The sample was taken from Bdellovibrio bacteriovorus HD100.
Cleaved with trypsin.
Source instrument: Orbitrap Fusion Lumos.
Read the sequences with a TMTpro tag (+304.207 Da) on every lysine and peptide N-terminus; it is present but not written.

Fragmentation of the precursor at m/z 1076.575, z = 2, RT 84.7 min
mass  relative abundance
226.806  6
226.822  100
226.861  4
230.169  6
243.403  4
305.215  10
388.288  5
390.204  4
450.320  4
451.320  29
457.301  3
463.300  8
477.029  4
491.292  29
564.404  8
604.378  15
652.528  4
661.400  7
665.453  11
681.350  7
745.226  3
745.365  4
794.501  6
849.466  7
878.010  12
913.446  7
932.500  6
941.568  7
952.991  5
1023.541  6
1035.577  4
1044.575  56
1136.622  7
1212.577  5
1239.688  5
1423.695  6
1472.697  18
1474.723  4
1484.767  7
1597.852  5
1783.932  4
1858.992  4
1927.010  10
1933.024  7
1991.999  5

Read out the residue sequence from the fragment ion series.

At charge 2+, a precursor m/z of 1076.575 gives a neutral mass of 2151.135 Da.

y ions: C-terminus first, starting mass water plus a proton (19.018):
y1 451.320: +432.302 = K(+304.21)
y2 564.404: +113.084 = L/I
y3 665.453: +101.049 = T
y4 794.501: +129.048 = E
y5 941.568: +147.067 = F
Gap from the last y ion to MH+: 1210.57 = an unread stretch

b ions in order from the N-terminus, measured from a proton (1.007):
b1 491.292: +490.285 = W with the terminal +304.21
b2 604.378: +113.086 = L/I
b3 661.400: +57.022 = G
b5 849.466: +188.066 = a gap that fits G + M, or S + T (order open)

Joining the ladders at b 849.466 and y 941.568: 362.12 = an unread stretch

What the steps support is WLG{188.066}{362.12}FETLK; they leave the rest open. I and L are not distinguished.

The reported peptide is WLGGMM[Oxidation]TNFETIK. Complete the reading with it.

188.066 = GM (calculated 188.062)
362.12 = M[Oxidation]TN (calculated 362.126)
The peptide's calculated mass is 2151.135 Da.

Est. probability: 95%
Peak labels: y1 (451.320) | y2 (564.404) | y3 (665.453) | y4 (794.501) | y5 (941.568) | b1 (491.292) | b2 (604.378) | b3 (661.400) | b5 (849.466) | y8-CH4SO (1239.688) | y10-NH3 (1474.723) | y11-CH4SO (1484.767) | y12-CH4SO (1597.852) | b6-CH4SO (932.500) | b10-CH4SO (1423.695) | a1 (463.300) | precursor-CH4SO++ (1044.575) | cleaved tag (305.215)